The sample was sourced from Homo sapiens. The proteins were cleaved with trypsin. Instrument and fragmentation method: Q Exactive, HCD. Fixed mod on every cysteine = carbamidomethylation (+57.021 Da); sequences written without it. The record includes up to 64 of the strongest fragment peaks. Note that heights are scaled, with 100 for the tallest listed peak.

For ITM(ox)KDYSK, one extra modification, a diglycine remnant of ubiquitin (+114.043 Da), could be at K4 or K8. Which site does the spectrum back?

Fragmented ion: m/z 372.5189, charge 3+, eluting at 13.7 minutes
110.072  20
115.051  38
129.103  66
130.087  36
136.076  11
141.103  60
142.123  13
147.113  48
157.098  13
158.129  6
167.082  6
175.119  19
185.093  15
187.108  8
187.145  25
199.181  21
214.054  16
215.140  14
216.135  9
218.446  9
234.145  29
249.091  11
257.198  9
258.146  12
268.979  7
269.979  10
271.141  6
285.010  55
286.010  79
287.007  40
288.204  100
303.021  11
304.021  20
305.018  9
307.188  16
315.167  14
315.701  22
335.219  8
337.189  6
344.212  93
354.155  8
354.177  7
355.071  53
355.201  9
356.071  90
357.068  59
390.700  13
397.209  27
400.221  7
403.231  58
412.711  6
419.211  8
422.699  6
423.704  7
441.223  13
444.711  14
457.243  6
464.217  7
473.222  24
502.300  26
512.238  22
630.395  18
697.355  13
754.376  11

On the basis of y(1) at 147.113, y(2) at 234.145 and y(3) at 397.209, the site that fits is K4, not K8. With the modification at K4, the peptide reads ITM(ox)K(gg)DYSK.

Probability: 99%
Assignments: 147.113 y(1) | 234.145 y(2) | 397.209 y(3) | 512.238 y(4) | 754.376 y(5) | 215.140 b(2) | 129.103 y(1)-H2O | 130.087 y(1)-NH3 | 216.135 y(2)-H2O | 187.145 a(2) | 136.076 Imm-Y